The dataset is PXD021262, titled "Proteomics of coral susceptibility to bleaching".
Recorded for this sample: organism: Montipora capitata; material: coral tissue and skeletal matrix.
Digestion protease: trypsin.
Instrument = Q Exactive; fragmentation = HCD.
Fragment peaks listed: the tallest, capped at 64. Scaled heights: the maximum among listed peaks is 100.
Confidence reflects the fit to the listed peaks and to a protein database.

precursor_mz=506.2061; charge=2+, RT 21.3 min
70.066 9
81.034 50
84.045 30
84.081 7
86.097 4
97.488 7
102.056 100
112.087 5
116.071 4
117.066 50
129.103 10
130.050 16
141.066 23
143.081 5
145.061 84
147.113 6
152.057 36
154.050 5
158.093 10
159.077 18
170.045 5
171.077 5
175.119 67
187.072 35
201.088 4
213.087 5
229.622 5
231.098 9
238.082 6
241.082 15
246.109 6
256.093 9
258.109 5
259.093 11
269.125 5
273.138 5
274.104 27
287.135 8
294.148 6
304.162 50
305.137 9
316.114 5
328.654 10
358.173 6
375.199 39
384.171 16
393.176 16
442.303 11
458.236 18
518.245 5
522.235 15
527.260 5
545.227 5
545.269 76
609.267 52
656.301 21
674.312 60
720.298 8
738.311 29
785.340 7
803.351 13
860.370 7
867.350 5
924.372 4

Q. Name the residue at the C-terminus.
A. Arginine, R.

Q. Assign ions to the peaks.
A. 175.119 y1 +R | 304.162 y2 +E | 375.199 y3 +A | 522.235 y4 +M(+15.99) | 609.267 y5 +S | 305.137 y5(2+) | 738.311 y6 +E | 867.350 y7 +E | 924.372 y8 +G | 145.061 b2 +SG | 274.104 b3 +E | 158.093 y1-17 | 287.135 y2-17 | 358.173 y3-17 | 458.236 y4-64 | 545.269 y5-64 | 273.138 y5-64(2+) | 674.312 y6-64 | 720.298 y6-18 | 803.351 y7-64 | 860.370 y8-64 | 256.093 b3-18 | 117.066 a2 | 246.109 a3 | 316.114 internal GEE | 84.045 imm E-18 | 102.056 imm E | 112.087 imm R-17

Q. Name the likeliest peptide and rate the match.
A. SGEESM(+15.99)AER (prob. 99%)